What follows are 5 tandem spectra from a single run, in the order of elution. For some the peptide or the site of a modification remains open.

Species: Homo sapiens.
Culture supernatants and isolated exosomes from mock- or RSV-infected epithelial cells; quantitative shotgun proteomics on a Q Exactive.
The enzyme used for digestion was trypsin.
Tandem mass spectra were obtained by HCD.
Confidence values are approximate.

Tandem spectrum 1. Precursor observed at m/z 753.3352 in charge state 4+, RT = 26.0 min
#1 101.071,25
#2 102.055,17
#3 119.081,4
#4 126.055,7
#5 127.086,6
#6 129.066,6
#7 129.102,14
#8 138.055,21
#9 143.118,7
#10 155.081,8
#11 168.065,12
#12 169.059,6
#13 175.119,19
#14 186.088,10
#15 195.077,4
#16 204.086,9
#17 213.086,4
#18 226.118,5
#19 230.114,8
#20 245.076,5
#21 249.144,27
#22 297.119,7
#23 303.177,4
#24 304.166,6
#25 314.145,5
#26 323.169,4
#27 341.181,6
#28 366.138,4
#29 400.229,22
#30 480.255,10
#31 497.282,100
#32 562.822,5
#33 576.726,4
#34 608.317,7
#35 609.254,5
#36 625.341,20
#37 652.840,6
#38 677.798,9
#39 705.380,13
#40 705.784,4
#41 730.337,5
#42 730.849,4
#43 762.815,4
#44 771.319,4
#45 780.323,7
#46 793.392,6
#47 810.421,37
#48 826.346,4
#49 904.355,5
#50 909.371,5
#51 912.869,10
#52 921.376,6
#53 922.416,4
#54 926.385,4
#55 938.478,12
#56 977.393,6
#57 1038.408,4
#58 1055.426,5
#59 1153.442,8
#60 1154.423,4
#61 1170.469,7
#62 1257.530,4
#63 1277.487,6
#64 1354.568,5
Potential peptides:
1) QPREDGNEEDKENQGDETQGQQPPQR with an M+1 precursor (0.90)
Theoretical neutral mass: 3008.3092 Da
Order not shown by the fragments: Q1-P2, R3-E8, K11-N13, Q14-D16, E17-T18, G20-Q21
Ion assignments: 101.07 (a1), 102.06 (imm E), 175.12 (y1), 186.09 (QG internal), 226.12 (b2), 230.11 (TQ internal), 245.08 (ED internal), 249.14 (y4(2+)), 303.18 (y2), 314.15 (QGQ internal), 323.17 (QPP internal), 400.23 (y3), 480.26 (y4-NH3), 497.28 (y4), 576.73 (b10-H2O(2+)), 608.32 (y5-NH3), 609.25 (b5-NH3), 625.34 (y5), 705.78 (b12-NH3(2+)), 762.82 (b13-NH3(2+)), 771.32 (b13(2+)), 780.32 (b7-NH3), 793.39 (y7-NH3), 810.42 (y7), 826.35 (b14-H2O(2+)), 909.37 (b8-NH3), 912.87 (b16-NH3(2+)), 921.38 (b16(2+)), 926.39 (b8), 938.48 (y8), 977.39 (b17-NH3(2+)), 1038.41 (b9-NH3), 1055.43 (b9), 1153.44 (b10-NH3), 1170.47 (b10)

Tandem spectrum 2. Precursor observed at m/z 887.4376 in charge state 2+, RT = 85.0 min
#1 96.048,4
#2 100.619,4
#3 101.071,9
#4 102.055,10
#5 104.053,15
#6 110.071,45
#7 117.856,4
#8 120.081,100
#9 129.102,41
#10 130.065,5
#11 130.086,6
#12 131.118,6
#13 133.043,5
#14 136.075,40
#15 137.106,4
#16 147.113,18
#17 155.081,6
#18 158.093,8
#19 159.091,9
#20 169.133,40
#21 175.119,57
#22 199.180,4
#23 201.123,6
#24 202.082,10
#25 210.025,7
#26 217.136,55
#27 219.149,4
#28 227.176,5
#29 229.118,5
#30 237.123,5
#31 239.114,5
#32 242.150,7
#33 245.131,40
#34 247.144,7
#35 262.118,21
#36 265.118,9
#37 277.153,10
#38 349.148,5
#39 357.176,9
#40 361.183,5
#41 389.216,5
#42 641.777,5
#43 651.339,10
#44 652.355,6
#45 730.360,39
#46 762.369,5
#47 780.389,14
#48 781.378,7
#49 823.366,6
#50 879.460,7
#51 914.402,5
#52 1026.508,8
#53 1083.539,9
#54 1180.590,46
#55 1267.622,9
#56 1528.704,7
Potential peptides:
1) LMFNSPGFVEYVVDR with an M+1 precursor (0.90)
Theoretical neutral mass: 1771.8603 Da
Order not shown by the fragments: L1-M2, F3-N4, Y11-V12, V13-D14
Ion assignments: 102.06 (imm E), 104.05 (imm M), 120.08 (imm F), 136.08 (imm Y), 155.08 (PG internal), 158.09 (y1-NH3), 175.12 (y1), 201.12 (VE-CO internal), 202.08 (NS internal), 217.14 (a2), 219.15 (FV-CO internal), 229.12 (VE internal), 245.13 (b2), 247.14 (FV internal), 262.12 (FN internal), 349.15 (FNS internal), 389.22 (y3), 651.34 (y5), 762.37 (y6-H2O), 780.39 (y6), 879.46 (y7), 1026.51 (y8), 1083.54 (y9), 1180.59 (y10), 1267.62 (y11), 1528.70 (y13)

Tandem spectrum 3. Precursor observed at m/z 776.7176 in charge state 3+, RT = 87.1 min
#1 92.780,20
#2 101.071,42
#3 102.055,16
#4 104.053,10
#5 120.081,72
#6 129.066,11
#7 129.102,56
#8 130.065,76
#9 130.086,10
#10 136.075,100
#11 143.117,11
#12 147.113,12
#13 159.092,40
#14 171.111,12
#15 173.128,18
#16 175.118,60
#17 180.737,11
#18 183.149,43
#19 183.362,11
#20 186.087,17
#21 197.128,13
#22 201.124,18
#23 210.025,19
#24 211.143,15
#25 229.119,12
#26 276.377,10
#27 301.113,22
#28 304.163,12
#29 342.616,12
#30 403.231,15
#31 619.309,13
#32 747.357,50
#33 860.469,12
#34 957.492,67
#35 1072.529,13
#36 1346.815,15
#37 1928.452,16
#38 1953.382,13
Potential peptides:
1) ANDITDEVLDGLNPIQTDVER with an M+1 precursor (0.60)
2) ANDITDEVLDGLN(deam)PIQTDVER (0.30)
The extra dalton could be deamidation or an isotope peak.
Ion assignments under the best match: 101.07 (imm Q), 102.06 (imm E), 175.12 (y1), 186.09 (b2), 301.11 (b3), 304.16 (y2), 403.23 (y3), 619.31 (y5), 747.36 (y6), 957.49 (y8)

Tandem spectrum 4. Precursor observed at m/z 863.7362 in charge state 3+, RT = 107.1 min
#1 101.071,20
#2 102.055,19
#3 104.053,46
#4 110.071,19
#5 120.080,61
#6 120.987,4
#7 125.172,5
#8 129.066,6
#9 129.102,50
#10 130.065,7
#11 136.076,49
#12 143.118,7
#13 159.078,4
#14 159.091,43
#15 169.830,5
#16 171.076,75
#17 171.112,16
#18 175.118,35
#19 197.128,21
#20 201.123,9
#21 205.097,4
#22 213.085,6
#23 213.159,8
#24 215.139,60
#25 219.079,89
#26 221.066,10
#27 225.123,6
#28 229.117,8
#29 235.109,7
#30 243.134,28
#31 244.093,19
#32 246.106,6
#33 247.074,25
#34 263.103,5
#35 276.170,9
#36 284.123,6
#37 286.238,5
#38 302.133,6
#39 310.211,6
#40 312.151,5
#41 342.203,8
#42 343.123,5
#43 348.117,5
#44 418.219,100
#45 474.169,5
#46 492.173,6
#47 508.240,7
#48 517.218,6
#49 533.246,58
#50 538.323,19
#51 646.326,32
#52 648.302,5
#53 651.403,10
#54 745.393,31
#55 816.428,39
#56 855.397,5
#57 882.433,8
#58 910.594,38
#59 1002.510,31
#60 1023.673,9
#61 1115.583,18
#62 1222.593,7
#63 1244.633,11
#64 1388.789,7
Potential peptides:
1) DMSGTMGFNEFKELWAVLN(deam)GWR (0.99)
Theoretical neutral mass: 2588.1828 Da
Order not shown by the fragments: D1-M2, S3-T5, M6-K12, G20-W21
Ion assignments: 102.06 (imm E), 104.05 (imm M), 120.08 (imm F), 143.12 (AV-CO internal), 159.09 (imm W), 171.11 (AV internal), 175.12 (y1), 201.12 (LN(deam)-CO internal), 205.10 (GF internal), 213.16 (VL internal), 215.14 (EL-CO internal), 219.08 (a2), 225.12 (EL-H2O internal), 229.12 (LN(deam) internal), 243.13 (EL internal), 244.09 (NE internal), 246.11 (SGT internal), 247.07 (b2), 276.17 (FK internal), 418.22 (y3), 474.17 (b5-H2O), 492.17 (b5), 533.25 (y4), 646.33 (y5), 745.39 (y6), 816.43 (y7), 1002.51 (y8), 1115.58 (y9), 1244.63 (y10)

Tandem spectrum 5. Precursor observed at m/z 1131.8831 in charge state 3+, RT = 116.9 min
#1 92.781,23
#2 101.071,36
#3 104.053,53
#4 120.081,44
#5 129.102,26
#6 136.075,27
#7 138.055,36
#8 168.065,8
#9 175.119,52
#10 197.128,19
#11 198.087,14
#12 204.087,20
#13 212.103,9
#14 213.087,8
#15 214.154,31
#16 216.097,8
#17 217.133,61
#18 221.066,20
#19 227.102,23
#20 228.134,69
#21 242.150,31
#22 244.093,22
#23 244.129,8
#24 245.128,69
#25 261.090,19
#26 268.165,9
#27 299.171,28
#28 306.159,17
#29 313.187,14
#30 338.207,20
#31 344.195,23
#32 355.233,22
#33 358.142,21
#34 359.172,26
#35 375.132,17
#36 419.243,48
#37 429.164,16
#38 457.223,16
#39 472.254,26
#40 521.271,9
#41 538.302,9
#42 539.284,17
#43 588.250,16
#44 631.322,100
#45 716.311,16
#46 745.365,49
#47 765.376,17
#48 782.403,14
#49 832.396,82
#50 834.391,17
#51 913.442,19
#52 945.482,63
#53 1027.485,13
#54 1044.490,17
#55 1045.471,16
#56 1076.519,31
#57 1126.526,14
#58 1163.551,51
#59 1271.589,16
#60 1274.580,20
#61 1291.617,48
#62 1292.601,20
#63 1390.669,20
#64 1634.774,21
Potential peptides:
1) QLLSNPEMMVQIMENPFVQSMLSNPDLMR with an M+1 precursor (0.85)
2) something unlisted (0.15)
Theoretical neutral mass: 3391.6107 Da
Order not shown by the fragments: Q1-L2, S4-E7, V10-F17, P25-D26
Ion assignments: 101.07 (a1), 104.05 (imm M), 120.08 (imm F), 175.12 (y1), 198.09 (QS-H2O internal), 212.10 (NP internal), 213.09 (PD internal), 214.15 (a2), 216.10 (QS internal), 217.13 (PF-CO internal), 227.10 (PE internal), 228.13 (VQ internal), 242.15 (b2), 244.09 (EN internal), 245.13 (PF internal), 261.09 (EM internal), 306.16 (y2), 338.21 (b3-NH3), 344.20 (PFV internal), 355.23 (b3), 358.14 (PEM internal), 359.17 (MVQ internal), 375.13 (MEN internal), 419.24 (y3), 472.25 (MVQI internal), 538.30 (b5-H2O), 539.28 (b5-NH3), 588.25 (PEMMV internal), 631.32 (y5), 716.31 (PEMMVQ internal), 745.37 (y6), 765.38 (b7-NH3), 782.40 (b7), 832.40 (y7), 913.44 (b8), 945.48 (y8), 1044.49 (b9), 1076.52 (y9), 1126.53 (b10-NH3), 1163.55 (y10), 1274.58 (y11-NH3), 1291.62 (y11), 1390.67 (y12)